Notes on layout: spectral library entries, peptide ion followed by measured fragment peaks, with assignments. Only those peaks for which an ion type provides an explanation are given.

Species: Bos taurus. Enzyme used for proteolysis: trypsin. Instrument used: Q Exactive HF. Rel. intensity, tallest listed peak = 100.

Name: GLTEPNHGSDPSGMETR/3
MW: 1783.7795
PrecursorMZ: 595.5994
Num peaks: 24
143.1176 100 a2
171.1124 32 b2
185.0916 10 PS internal
203.1017 19 TE-CO internal
213.0860 11 DP internal
231.0981 17 TE internal
254.1498 18 b3-H2O
276.1667 36 y2
383.1935 8 b4-H2O
389.1819 28 y7 2+
587.2545 26 y11 2+
593.2678 25 y5
608.2437 24 PNHGSD internal
680.3002 25 y6
683.7884 13 y13-H2O 2+
684.2844 23 y13-NH3 2+
692.7968 61 y13 2+
748.3258 19 y14-H2O 2+
748.8159 16 y14-NH3 2+
777.3552 82 y7
798.8365 9 y15-H2O 2+
807.8423 35 y15 2+
1008.4396 12 b10
1036.4253 25 y10
Conf.: 0.99

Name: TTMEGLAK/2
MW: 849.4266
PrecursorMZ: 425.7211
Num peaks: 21
74.0604 84 a1
84.0445 21 imm. E-H2O
84.0810 27 imm. K-NH3
86.0967 63 imm. L/I
104.0531 28 imm. M
129.1022 48 y1-H2O
130.0862 92 y1-NH3
147.1127 49 y1
175.1063 100 a2
185.0925 21 b2-H2O
203.1026 64 b2
205.1004 8 TM-CO internal
218.1491 30 y2
233.0945 12 TM internal
261.0892 8 ME internal
318.1107 14 MEG internal
371.1911 8 EGLA internal
388.2540 32 y4
517.2991 44 y5
648.3358 82 y6
749.3840 16 y7
Conf.: 0.99

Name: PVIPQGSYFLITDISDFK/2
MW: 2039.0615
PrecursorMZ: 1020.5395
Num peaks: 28
147.1130 4 y1
169.1335 40 a2
197.1285 100 b2
226.1186 16 PQ internal
283.1398 6 PQG internal
294.1812 16 y2
310.2127 19 b3
370.1726 6 PQGS internal
409.2096 3 y3
496.2416 8 y4
533.2347 3 PQGSY internal
609.3234 10 y5
724.3518 6 y6
825.3970 19 y7
856.9307 4 y15-H2O 2+
857.4214 5 y15-NH3 2+
865.9341 40 y15 2+
922.4806 6 y16 2+
938.4813 13 y8
989.5081 3 b9
1051.5675 12 y9
1198.6354 12 y10
1361.6965 6 y11
1448.7279 5 y12
1505.7526 21 y13
1616.7885 3 y14-NH3
1712.8574 4 y15-H2O
1730.8666 50 y15
Conf.: 0.99

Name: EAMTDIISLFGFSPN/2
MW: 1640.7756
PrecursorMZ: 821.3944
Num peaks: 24
120.0808 15 imm. F
133.0606 7 y1
157.0968 4 SP-CO internal
173.1284 2 IS-CO internal
185.0916 8 SP internal
199.1804 3 II-CO internal
201.0875 5 b2
201.1223 4 IS internal
205.0972 2 FG internal
213.0869 8 y2-NH3
227.1750 2 II internal
230.1132 100 y2
299.1359 3 y3-H2O
314.1174 4 b3-H2O
317.1450 27 y3
330.1668 3 TDI internal
332.1265 2 b3
439.1966 3 FGFS internal
503.2220 2 y5-H2O
530.1921 4 b5-H2O
548.1998 5 b5
661.2833 6 b6
668.3020 5 y6
843.3891 4 b8-H2O
Conf.: 0.99